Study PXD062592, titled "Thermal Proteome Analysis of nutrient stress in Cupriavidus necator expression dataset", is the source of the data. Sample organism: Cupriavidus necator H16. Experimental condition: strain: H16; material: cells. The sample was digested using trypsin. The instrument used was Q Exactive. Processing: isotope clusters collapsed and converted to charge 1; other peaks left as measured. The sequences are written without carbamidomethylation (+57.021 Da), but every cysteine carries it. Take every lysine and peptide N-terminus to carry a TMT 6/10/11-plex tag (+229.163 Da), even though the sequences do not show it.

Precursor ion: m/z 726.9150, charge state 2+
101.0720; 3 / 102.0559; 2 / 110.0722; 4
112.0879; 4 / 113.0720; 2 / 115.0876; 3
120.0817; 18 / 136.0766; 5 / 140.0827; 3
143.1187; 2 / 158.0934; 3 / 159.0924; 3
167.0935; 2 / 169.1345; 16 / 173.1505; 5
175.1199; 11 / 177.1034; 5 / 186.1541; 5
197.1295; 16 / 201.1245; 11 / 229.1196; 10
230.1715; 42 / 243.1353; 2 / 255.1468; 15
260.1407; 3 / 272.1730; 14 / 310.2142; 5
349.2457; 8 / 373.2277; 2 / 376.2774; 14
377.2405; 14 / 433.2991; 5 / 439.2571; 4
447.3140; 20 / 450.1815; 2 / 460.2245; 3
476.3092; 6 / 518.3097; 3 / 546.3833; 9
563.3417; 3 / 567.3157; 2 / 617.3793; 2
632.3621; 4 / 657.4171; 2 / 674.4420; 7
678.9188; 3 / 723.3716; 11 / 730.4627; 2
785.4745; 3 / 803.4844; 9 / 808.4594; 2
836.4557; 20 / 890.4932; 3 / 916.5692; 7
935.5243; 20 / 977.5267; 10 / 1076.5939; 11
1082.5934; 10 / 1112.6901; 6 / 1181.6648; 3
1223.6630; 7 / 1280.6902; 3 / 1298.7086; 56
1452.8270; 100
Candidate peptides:
#1 FVSCLVFVPR: 99%
PTMs: only the fixed ones
Molecular formula: C66[13C]4H110N15[15N]O15S
Precursor mass error: -0.5 ppm
Matched intensity: 55%
Backbone bonds with an ion: 9 of 9
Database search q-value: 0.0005
Species: Cupriavidus necator
Peak assignments: [(175.1199, "y1"), (272.1730, "y2"), (518.3097, "y4"), (617.3793, "y5"), (730.4627, "y6"), (890.4932, "y7"), (977.5267, "y8"), (1076.5939, "y9"), (377.2405, "b1"), (476.3092, "b2"), (563.3417, "b3"), (723.3716, "b4"), (836.4557, "b5"), (935.5243, "b6"), (1082.5934, "b7"), (1181.6648, "b8"), (158.0934, "y1-NH3"), (255.1468, "y2-NH3"), (349.2457, "a1"), (808.4594, "a5"), (1452.8270, "precursor"), (460.2245, "internal VSCL"), (112.0879, "Imm-R-NH3"), (120.0817, "Imm-F"), (230.1715, "cleaved tag")]